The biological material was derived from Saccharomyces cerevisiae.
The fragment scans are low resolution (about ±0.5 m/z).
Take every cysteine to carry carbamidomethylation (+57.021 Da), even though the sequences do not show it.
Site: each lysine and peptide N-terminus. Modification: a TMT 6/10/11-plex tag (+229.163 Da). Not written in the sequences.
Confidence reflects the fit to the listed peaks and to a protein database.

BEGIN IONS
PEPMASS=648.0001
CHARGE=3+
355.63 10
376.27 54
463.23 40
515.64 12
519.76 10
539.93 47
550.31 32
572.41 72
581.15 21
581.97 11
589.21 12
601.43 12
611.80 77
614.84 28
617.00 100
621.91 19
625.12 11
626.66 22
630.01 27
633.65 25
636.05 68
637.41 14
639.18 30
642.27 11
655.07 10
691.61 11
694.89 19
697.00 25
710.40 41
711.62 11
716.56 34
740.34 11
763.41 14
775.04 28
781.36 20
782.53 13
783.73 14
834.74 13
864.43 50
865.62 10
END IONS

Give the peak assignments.
376.27 (y1), 463.23 (y2), 539.93 (y8^2+), 550.31 (y3), 572.41 (b8-18^2+), 617.00 (b9^2+), 642.27 (precursor-18^3+), 697.00 (b10^2+), 710.40 (y4), 740.34 (b11^2+), 763.41 (b4), 775.04 (b12-18^2+), 781.36 (y5), 782.53 (y5 M+1), 864.43 (b5), 865.62 (b5 M+1)

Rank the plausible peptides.
CMELTPSLACSSK 99%

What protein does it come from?
S-adenosyl-L-methionine-dependent tRNA 4-demethylwyosine synthase (TYW1, Q08960), residues 470 to 482.

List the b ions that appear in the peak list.
b4, b5, b9, b10 and b11.